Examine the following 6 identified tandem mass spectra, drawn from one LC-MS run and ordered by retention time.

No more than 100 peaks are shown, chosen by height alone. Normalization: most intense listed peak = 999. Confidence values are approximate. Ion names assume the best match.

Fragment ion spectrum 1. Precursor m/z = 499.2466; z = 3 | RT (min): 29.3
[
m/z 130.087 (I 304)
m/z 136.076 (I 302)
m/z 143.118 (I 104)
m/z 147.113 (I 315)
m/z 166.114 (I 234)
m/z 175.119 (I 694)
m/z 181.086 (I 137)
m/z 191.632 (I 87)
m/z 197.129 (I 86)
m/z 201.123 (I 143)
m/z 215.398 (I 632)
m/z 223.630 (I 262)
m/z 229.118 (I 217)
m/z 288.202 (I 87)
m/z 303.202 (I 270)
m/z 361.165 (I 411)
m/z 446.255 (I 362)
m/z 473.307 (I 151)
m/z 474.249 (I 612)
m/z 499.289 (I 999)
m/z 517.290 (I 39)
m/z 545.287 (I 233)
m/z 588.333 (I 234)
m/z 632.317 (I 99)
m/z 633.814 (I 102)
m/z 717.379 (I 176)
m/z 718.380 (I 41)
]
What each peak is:
y_1-NH3	130.087
y_1	147.113
b_3^2	181.086
y_3	303.202
b_3	361.165
a_4	446.255
y_5	473.307
b_4	474.249
a_5	517.290
b_5	545.287
y_6	588.333
b_6	632.317
y_7	717.379
y_7+i	718.380
ID: RGM(+15.99)IASM(+15.99)EDAVGVK
Probability: 99%
Intensity explained: 46%
Measured neutral mass: 1494.718 Da

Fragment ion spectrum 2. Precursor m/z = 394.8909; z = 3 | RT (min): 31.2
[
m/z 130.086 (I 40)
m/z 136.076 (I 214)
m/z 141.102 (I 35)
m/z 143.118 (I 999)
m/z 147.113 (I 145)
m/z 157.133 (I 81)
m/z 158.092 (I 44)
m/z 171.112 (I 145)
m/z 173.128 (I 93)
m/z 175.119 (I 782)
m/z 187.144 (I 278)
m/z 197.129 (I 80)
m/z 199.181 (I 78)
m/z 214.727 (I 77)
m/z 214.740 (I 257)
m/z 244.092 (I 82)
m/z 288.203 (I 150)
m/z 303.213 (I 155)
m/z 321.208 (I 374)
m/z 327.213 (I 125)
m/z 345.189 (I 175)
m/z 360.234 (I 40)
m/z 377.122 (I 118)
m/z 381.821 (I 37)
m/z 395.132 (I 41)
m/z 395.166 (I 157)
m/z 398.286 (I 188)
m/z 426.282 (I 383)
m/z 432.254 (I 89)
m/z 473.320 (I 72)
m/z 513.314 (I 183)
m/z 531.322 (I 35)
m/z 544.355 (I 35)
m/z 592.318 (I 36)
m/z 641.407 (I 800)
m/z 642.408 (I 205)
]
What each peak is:
y_1-NH3	130.086
a_2	143.118
y_1	147.113
b_2	171.112
int. GAD	244.092
y_2	303.213
y_6^2	321.208
int. IGR	327.213
y_3	360.234
y_4	473.320
y_5	544.355
y_6	641.407
y_6+i	642.408
ID: GLGAGADPAIGRK
Probability: 99%
Intensity explained: 47%
Measured neutral mass: 1181.651 Da

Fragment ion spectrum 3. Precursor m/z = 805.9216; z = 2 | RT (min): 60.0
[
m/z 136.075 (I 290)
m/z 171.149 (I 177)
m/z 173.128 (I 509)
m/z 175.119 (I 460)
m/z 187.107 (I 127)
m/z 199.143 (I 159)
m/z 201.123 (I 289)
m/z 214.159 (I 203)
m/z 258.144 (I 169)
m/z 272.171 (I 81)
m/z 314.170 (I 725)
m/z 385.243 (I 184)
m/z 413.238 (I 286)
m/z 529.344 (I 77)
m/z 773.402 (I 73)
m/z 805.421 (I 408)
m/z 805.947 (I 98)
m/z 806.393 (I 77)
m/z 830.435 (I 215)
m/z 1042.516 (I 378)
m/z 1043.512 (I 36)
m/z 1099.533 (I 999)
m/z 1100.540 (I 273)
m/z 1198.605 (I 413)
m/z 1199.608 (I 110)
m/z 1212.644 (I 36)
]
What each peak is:
a_2	171.149
y_1	175.119
b_2	199.143
b_3	314.170
a_4	385.243
b_4	413.238
y_5	529.344
y_8	830.435
y_10	1042.516
y_10+i	1043.512
y_11	1099.533
y_11+i	1100.540
y_12	1198.605
y_12+i	1199.608
ID: VVDVVGPDGEDLAAVR
Probability: 99%
Intensity explained: 66%
Measured neutral mass: 1609.829 Da

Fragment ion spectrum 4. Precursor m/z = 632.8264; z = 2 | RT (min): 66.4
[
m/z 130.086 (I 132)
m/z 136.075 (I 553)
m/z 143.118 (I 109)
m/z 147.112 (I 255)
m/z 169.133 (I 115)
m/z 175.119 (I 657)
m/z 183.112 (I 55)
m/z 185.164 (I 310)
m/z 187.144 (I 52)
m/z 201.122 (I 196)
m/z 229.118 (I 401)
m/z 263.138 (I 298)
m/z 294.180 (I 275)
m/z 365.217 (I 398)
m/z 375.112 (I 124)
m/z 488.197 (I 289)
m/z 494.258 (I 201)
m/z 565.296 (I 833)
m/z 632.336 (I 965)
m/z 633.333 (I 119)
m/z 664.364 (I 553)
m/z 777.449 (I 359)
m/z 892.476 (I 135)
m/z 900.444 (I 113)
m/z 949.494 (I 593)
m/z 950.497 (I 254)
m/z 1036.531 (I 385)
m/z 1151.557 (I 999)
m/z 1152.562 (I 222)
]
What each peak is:
y_1-NH3	130.086
y_1	147.112
a_2	201.122
b_2	229.118
y_2	294.180
y_3	365.217
int. DSGD	375.112
b_5	488.197
y_4	494.258
y_5	565.296
y_6	664.364
y_7	777.449
y_8	892.476
y_9	949.494
y_9+i	950.497
y_10	1036.531
y_11	1151.557
y_11+i	1152.562
ID: LDSGDLVAEAFK
Probability: 99%
Intensity explained: 66%
Measured neutral mass: 1263.638 Da

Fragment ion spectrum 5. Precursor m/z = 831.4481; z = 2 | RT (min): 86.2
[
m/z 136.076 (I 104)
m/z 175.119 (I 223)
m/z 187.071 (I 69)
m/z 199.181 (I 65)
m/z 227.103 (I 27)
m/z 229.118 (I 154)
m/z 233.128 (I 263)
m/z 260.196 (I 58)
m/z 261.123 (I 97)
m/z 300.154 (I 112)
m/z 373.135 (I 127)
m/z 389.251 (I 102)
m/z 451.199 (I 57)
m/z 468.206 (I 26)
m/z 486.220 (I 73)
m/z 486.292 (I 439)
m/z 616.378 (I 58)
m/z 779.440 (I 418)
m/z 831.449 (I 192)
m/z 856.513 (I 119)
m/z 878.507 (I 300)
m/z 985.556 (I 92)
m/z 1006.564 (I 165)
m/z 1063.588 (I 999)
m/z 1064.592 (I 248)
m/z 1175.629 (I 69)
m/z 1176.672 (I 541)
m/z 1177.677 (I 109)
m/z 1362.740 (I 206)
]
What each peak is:
Imm-Y	136.076
y_1	175.119
int. DA	187.071
b_2	229.118
b_3	300.154
int. DAGE	373.135
y_3	389.251
b_5-H2O	468.206
b_5	486.220
y_5	616.378
y_6	779.440
parent^2	831.449
y_7	878.507
y_8	1006.564
y_9	1063.588
y_9+i	1064.592
y_10	1176.672
y_10+i	1177.677
y_12	1362.740
ID: LDAGELGQVYQVLTR
Probability: 99%
Intensity explained: 77%
Measured neutral mass: 1660.882 Da

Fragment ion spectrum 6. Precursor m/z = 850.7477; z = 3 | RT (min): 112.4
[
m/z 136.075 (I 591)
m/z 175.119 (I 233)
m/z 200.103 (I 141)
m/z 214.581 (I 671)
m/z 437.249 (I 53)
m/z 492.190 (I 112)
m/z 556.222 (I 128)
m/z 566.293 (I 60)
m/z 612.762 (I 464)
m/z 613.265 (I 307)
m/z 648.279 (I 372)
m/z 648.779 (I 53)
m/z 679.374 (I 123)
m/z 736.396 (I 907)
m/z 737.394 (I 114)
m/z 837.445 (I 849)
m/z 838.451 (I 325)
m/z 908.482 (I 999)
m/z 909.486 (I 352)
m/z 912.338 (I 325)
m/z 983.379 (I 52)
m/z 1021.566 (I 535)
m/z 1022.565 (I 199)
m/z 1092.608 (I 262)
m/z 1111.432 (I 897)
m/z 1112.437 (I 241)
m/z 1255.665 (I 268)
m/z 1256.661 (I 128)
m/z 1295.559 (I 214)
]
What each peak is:
Imm-Y	136.075
y_1	175.119
int. AQ	200.103
y_3	437.249
y_4	566.293
y_5	679.374
y_6	736.396
y_6+i	737.394
y_7	837.445
y_7+i	838.451
y_8	908.482
y_8+i	909.486
b_9	912.338
b_10	983.379
y_9	1021.566
y_9+i	1022.565
y_10	1092.608
b_11	1111.432
b_11+i	1112.437
y_11	1255.665
y_11+i	1256.661
b_13	1295.559
ID: YDSM(+15.99)GAGDVAQLAYALATGIEYVR
Probability: 99%
Intensity explained: 79%
Measured neutral mass: 2549.221 Da

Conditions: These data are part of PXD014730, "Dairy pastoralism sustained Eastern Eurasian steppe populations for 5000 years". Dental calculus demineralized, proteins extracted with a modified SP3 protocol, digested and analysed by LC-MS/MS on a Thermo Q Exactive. Recorded for this sample: organism: Homo sapiens (ancient); material: dental calculus; extract: demineralized, SP3 protein extraction. Protease: trypsin. Which instrument? Q Exactive.